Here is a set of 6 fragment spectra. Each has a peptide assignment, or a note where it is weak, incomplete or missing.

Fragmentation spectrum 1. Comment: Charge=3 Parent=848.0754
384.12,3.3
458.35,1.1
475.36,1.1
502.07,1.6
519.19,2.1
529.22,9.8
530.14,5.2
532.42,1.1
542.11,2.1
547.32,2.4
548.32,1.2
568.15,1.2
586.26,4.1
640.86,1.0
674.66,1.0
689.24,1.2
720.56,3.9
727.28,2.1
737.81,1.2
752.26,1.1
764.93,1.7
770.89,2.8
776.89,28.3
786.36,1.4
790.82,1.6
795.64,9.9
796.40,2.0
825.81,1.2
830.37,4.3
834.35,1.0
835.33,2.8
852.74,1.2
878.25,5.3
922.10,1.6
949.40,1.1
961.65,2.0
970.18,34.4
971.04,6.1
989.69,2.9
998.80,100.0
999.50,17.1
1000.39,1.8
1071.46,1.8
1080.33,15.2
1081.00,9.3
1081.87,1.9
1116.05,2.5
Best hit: TGGPAYGPSSDVSTASETESEK[TMT6plex]R
Confidence in the match: 0.90
Runners-up: none
Mods: a TMT 6/10/11-plex tag on K22; Elemental formula: C102[13C]4H169N28[15N]O43; Matched intensity: 72%; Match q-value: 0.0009; Species: Homo sapiens
Identified fragments:
384.12,3.3 b(5)
458.35,1.1 ?
475.36,1.1 ?
502.07,1.6 ?
519.19,2.1 a(6)
529.22,9.8 b(6)-18
530.14,5.2 ?
532.42,1.1 ?
542.11,2.1 ?
547.32,2.4 b(6)
548.32,1.2 ?
568.15,1.2 ?
586.26,4.1 b(7)-18
640.86,1.0 ?
674.66,1.0 ?
689.24,1.2 ?
720.56,3.9 y(18)^3+
727.28,2.1 y(11)^2+
737.81,1.2 ?
752.26,1.1 ?
764.93,1.7 ?
770.89,2.8 ?
776.89,28.3 y(12)^2+
786.36,1.4 ?
790.82,1.6 ?
795.64,9.9 y(21)^3+
796.40,2.0 ?
825.81,1.2 ?
830.37,4.3 ?
834.35,1.0 ?
835.33,2.8 ?
852.74,1.2 ?
878.25,5.3 y(14)^2+
922.10,1.6 ?
949.40,1.1 ?
961.65,2.0 ?
970.18,34.4 y(16)^2+
971.04,6.1 ?
989.69,2.9 y(17)-18^2+
998.80,100.0 y(17)^2+
999.50,17.1 ?
1000.39,1.8 ?
1071.46,1.8 ?
1080.33,15.2 y(18)^2+
1081.00,9.3 ?
1081.87,1.9 ?
1116.05,2.5 ?

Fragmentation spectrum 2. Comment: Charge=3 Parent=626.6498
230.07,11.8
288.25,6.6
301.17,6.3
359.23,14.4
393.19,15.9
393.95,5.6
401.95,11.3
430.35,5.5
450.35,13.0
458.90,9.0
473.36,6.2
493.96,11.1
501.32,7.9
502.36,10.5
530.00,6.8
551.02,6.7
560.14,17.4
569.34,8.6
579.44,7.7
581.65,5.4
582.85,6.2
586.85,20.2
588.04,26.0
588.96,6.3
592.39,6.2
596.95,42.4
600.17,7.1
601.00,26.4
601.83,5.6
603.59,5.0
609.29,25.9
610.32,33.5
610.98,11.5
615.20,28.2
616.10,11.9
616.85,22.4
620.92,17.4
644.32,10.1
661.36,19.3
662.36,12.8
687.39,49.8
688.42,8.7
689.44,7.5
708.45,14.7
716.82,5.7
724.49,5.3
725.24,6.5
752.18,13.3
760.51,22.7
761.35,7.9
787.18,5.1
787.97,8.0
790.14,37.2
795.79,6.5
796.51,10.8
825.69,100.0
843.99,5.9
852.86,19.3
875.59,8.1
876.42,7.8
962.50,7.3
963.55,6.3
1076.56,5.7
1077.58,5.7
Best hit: K[TMT6plex]GDSNANSDVC[Carbamidomethyl]AAALR
Confidence in the match: 0.75
Runners-up: [TMT6plex]-KGDSNANSDVC[Carbamidomethyl]AAALR, 0.20
The fragments leave the site open.
Species: Homo sapiens
Identified fragments under the best match:
230.07,11.8 ?
288.25,6.6 y(2)
301.17,6.3 ?
359.23,14.4 y(3)
393.19,15.9 ?
393.95,5.6 ?
401.95,11.3 b(6)^2+
430.35,5.5 y(4)
450.35,13.0 ?
458.90,9.0 b(7)^2+
473.36,6.2 ?
493.96,11.1 ?
501.32,7.9 y(5)
502.36,10.5 b(8)^2+ or a(3)
530.00,6.8 ?
551.02,6.7 ?
560.14,17.4 b(9)^2+
569.34,8.6 ?
579.44,7.7 ?
581.65,5.4 ?
582.85,6.2 ?
586.85,20.2 ?
588.04,26.0 ?
588.96,6.3 ?
592.39,6.2 ?
596.95,42.4 ?
600.17,7.1 ?
601.00,26.4 ?
601.83,5.6 ?
603.59,5.0 ?
609.29,25.9 b(10)^2+
610.32,33.5 ?
610.98,11.5 ?
615.20,28.2 ?
616.10,11.9 ?
616.85,22.4 ?
620.92,17.4 parent-18^3+
644.32,10.1 y(6)-17
661.36,19.3 y(6)
662.36,12.8 ?
687.39,49.8 ?
688.42,8.7 ?
689.44,7.5 ?
708.45,14.7 ?
716.82,5.7 ?
724.49,5.3 ?
725.24,6.5 ?
752.18,13.3 ?
760.51,22.7 y(7) or b(13)^2+
761.35,7.9 ?
787.18,5.1 ?
787.97,8.0 ?
790.14,37.2 ?
795.79,6.5 b(14)^2+
796.51,10.8 ?
825.69,100.0 ?
843.99,5.9 ?
852.86,19.3 b(15)^2+
875.59,8.1 y(8)
876.42,7.8 ?
962.50,7.3 y(9)
963.55,6.3 ?
1076.56,5.7 y(10)
1077.58,5.7 ?

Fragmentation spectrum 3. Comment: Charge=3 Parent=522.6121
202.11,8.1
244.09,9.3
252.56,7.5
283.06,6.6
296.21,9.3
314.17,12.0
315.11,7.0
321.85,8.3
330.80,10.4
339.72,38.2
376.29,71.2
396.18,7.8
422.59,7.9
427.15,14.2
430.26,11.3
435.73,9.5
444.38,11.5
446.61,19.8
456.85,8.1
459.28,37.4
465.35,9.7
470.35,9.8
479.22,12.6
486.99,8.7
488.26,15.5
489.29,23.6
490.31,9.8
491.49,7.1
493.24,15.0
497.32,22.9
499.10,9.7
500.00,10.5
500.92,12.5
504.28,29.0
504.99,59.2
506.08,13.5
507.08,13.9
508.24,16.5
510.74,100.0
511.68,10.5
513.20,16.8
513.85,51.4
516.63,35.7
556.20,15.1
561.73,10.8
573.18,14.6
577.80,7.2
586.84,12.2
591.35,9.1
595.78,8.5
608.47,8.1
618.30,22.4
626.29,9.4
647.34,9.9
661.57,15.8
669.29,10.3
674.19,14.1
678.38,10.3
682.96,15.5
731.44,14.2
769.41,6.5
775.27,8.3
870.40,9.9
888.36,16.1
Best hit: SNIEETTISSQK[TMT6plex]
Confidence in the match: 0.99
Runners-up: none
Mods: a TMT 6/10/11-plex tag on K12; Elemental formula: C62[13C]4H113N16[15N]O26; Matched intensity: 38%; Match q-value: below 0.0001; Species: Homo sapiens
Identified fragments:
202.11,8.1 b(2)
244.09,9.3 ?
252.56,7.5 y(2)^2+
283.06,6.6 ?
296.21,9.3 ?
314.17,12.0 ?
315.11,7.0 b(3)
321.85,8.3 ?
330.80,10.4 ?
339.72,38.2 y(4)^2+
376.29,71.2 y(1)
396.18,7.8 y(5)^2+
422.59,7.9 ?
427.15,14.2 b(4)-17
430.26,11.3 ?
435.73,9.5 ?
444.38,11.5 ?
446.61,19.8 ?
456.85,8.1 ?
459.28,37.4 ?
465.35,9.7 ?
470.35,9.8 ?
479.22,12.6 ?
486.99,8.7 ?
488.26,15.5 b(9)^2+ or y(7)-18^2+
489.29,23.6 ?
490.31,9.8 ?
491.49,7.1 ?
493.24,15.0 ?
497.32,22.9 y(7)^2+
499.10,9.7 ?
500.00,10.5 ?
500.92,12.5 ?
504.28,29.0 y(2)
504.99,59.2 ?
506.08,13.5 ?
507.08,13.9 ?
508.24,16.5 ?
510.74,100.0 ?
511.68,10.5 ?
513.20,16.8 ?
513.85,51.4 ?
516.63,35.7 parent-18^3+
556.20,15.1 b(5)-17
561.73,10.8 y(8)^2+
573.18,14.6 b(5)
577.80,7.2 ?
586.84,12.2 b(11)-18^2+
591.35,9.1 y(3)
595.78,8.5 b(11)^2+
608.47,8.1 ?
618.30,22.4 ?
626.29,9.4 y(9)^2+
647.34,9.9 ?
661.57,15.8 ?
669.29,10.3 ?
674.19,14.1 b(6)
678.38,10.3 y(4)
682.96,15.5 y(10)^2+
731.44,14.2 ?
769.41,6.5 ?
775.27,8.3 b(7)
870.40,9.9 b(8)-18
888.36,16.1 b(8)

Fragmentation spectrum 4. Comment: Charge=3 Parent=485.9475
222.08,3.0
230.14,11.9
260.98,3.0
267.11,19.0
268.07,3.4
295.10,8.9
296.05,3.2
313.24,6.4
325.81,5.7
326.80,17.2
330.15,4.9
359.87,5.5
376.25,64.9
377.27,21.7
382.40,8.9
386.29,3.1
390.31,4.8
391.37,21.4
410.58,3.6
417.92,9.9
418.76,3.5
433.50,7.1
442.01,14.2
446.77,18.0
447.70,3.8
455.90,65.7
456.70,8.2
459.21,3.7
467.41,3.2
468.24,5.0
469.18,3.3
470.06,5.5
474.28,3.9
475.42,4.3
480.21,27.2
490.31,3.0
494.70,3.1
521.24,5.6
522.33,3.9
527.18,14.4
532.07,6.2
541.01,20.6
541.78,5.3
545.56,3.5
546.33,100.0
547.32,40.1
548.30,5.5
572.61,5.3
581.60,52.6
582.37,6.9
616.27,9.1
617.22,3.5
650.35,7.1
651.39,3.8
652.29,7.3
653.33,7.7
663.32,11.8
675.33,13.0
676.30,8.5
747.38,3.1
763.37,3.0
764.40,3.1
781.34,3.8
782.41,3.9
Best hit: MYK[TMT6plex]EEGLK[TMT6plex]
Confidence in the match: 0.98
Runners-up: none
Mods: a TMT 6/10/11-plex tag on K3 and a TMT 6/10/11-plex tag on K8; Elemental formula: C60[13C]8H112N12[15N]2O18S; Matched intensity: 67%; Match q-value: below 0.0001; Species: Homo sapiens
Identified fragments:
222.08,3.0 ?
230.14,11.9 ?
260.98,3.0 ?
267.11,19.0 a(2)
268.07,3.4 ?
295.10,8.9 b(2)
296.05,3.2 ?
313.24,6.4 ?
325.81,5.7 ?
326.80,17.2 b(3)^2+
330.15,4.9 ?
359.87,5.5 ?
376.25,64.9 y(1)
377.27,21.7 y(1) isotope
382.40,8.9 ?
386.29,3.1 ?
390.31,4.8 ?
391.37,21.4 b(4)^2+
410.58,3.6 ?
417.92,9.9 ?
418.76,3.5 ?
433.50,7.1 ?
442.01,14.2 ?
446.77,18.0 b(5)-18^2+
447.70,3.8 ?
455.90,65.7 b(5)^2+
456.70,8.2 ?
459.21,3.7 ?
467.41,3.2 ?
468.24,5.0 ?
469.18,3.3 ?
470.06,5.5 ?
474.28,3.9 ?
475.42,4.3 ?
480.21,27.2 parent-18^3+
490.31,3.0 ?
494.70,3.1 ?
521.24,5.6 ?
522.33,3.9 ?
527.18,14.4 ?
532.07,6.2 ?
541.01,20.6 b(7)^2+
541.78,5.3 ?
545.56,3.5 ?
546.33,100.0 y(3)
547.32,40.1 y(3) isotope
548.30,5.5 ?
572.61,5.3 ?
581.60,52.6 y(6)^2+
582.37,6.9 ?
616.27,9.1 ?
617.22,3.5 ?
650.35,7.1 ?
651.39,3.8 ?
652.29,7.3 b(3)
653.33,7.7 ?
663.32,11.8 y(7)^2+
675.33,13.0 y(4)
676.30,8.5 ?
747.38,3.1 ?
763.37,3.0 b(4)-18
764.40,3.1 ?
781.34,3.8 b(4)
782.41,3.9 ?

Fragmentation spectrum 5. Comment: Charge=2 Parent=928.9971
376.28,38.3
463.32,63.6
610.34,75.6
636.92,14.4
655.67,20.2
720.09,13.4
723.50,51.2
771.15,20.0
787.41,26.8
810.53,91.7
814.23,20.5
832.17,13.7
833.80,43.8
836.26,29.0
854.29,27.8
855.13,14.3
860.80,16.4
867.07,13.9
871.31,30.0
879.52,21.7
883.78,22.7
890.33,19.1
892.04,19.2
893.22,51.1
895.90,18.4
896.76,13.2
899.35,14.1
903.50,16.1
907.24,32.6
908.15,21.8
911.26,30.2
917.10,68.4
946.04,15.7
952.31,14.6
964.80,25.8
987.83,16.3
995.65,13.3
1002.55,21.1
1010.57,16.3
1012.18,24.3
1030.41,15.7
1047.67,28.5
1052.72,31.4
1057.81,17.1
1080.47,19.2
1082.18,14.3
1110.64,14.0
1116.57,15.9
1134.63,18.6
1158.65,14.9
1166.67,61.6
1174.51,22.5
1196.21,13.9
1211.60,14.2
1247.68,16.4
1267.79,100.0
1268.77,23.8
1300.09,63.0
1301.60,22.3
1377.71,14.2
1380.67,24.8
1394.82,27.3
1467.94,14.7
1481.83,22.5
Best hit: M[Oxidation]LESITNELSLFSK[TMT6plex]
Confidence in the match: 0.99
Runners-up: none
Mods: oxidation on M1 and a TMT 6/10/11-plex tag on K14; Elemental formula: C79[13C]4H138N17[15N]O27S; Matched intensity: 41%; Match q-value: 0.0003; Species: Homo sapiens
Identified fragments:
376.28,38.3 y(1)
463.32,63.6 y(2)
610.34,75.6 y(3)
636.92,14.4 ?
655.67,20.2 ?
720.09,13.4 ?
723.50,51.2 y(4)
771.15,20.0 ?
787.41,26.8 b(7)-18
810.53,91.7 y(5)
814.23,20.5 ?
832.17,13.7 ?
833.80,43.8 ?
836.26,29.0 ?
854.29,27.8 ?
855.13,14.3 ?
860.80,16.4 ?
867.07,13.9 ?
871.31,30.0 ?
879.52,21.7 ?
883.78,22.7 ?
890.33,19.1 ?
892.04,19.2 ?
893.22,51.1 ?
895.90,18.4 ?
896.76,13.2 ?
899.35,14.1 ?
903.50,16.1 ?
907.24,32.6 ?
908.15,21.8 ?
911.26,30.2 ?
917.10,68.4 ?
946.04,15.7 ?
952.31,14.6 ?
964.80,25.8 ?
987.83,16.3 ?
995.65,13.3 ?
1002.55,21.1 ?
1010.57,16.3 ?
1012.18,24.3 ?
1030.41,15.7 ?
1047.67,28.5 b(9)
1052.72,31.4 y(7)
1057.81,17.1 ?
1080.47,19.2 ?
1082.18,14.3 ?
1110.64,14.0 ?
1116.57,15.9 b(10)-18
1134.63,18.6 b(10)
1158.65,14.9 ?
1166.67,61.6 y(8)
1174.51,22.5 ?
1196.21,13.9 ?
1211.60,14.2 ?
1247.68,16.4 b(11)
1267.79,100.0 y(9)
1268.77,23.8 y(9) isotope
1300.09,63.0 ?
1301.60,22.3 ?
1377.71,14.2 b(12)-17
1380.67,24.8 ?
1394.82,27.3 b(12)
1467.94,14.7 y(11)
1481.83,22.5 b(13)

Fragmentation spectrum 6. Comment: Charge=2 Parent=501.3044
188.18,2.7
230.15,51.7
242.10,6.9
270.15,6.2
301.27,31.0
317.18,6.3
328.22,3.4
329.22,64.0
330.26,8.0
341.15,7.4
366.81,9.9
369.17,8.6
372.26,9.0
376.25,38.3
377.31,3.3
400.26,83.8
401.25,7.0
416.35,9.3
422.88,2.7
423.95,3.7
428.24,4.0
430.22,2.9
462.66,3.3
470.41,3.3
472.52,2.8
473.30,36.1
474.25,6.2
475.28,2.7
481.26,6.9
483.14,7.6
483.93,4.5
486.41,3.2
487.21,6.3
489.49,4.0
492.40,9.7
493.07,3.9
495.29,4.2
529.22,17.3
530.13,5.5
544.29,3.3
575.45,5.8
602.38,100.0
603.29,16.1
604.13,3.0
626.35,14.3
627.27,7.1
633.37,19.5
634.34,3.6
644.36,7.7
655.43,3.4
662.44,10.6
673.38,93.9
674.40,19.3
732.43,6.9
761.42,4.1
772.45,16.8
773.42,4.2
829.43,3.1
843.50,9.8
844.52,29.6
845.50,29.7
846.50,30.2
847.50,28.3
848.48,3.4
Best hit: AVVVC[Carbamidomethyl]PK[TMT6plex]
Confidence in the match: 0.60
Runners-up: none
Identified fragments:
188.18,2.7 ?
230.15,51.7 ?
242.10,6.9 a(3)
270.15,6.2 b(3)
301.27,31.0 ?
317.18,6.3 ?
328.22,3.4 ?
329.22,64.0 ?
330.26,8.0 ?
341.15,7.4 ?
366.81,9.9 y(4)^2+
369.17,8.6 b(4)
372.26,9.0 ?
376.25,38.3 y(1)
377.31,3.3 y(1) isotope
400.26,83.8 ?
401.25,7.0 ?
416.35,9.3 y(5)^2+
422.88,2.7 ?
423.95,3.7 ?
428.24,4.0 ?
430.22,2.9 ?
462.66,3.3 ?
470.41,3.3 ?
472.52,2.8 ?
473.30,36.1 y(2)
474.25,6.2 y(2) isotope
475.28,2.7 ?
481.26,6.9 ?
483.14,7.6 ?
483.93,4.5 ?
486.41,3.2 ?
487.21,6.3 ?
489.49,4.0 ?
492.40,9.7 parent-18^2+
493.07,3.9 ?
495.29,4.2 ?
529.22,17.3 b(5)
530.13,5.5 b(5) isotope
544.29,3.3 ?
575.45,5.8 ?
602.38,100.0 ?
603.29,16.1 ?
604.13,3.0 ?
626.35,14.3 b(6)
627.27,7.1 b(6) isotope
633.37,19.5 y(3)
634.34,3.6 y(3) isotope
644.36,7.7 ?
655.43,3.4 ?
662.44,10.6 ?
673.38,93.9 ?
674.40,19.3 ?
732.43,6.9 y(4)
761.42,4.1 ?
772.45,16.8 ?
773.42,4.2 ?
829.43,3.1 ?
843.50,9.8 ?
844.52,29.6 ?
845.50,29.7 ?
846.50,30.2 ?
847.50,28.3 ?
848.48,3.4 ?

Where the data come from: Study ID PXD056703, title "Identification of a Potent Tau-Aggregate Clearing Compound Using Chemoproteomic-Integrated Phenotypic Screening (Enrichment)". The material is from Homo sapiens. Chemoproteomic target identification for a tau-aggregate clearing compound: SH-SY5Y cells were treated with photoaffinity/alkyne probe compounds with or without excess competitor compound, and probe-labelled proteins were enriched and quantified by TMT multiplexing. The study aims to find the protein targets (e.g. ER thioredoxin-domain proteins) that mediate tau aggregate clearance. Recorded for this sample: strain: SH-SY5Y; material: cell lysate; extract: streptavidin enrichment of probe-labelled proteins. Digestion enzyme: trypsin. Fragmentation by CID; spectra measured on Orbitrap Fusion Lumos. Fragment masses are of low resolution, good to about 0.5 m/z.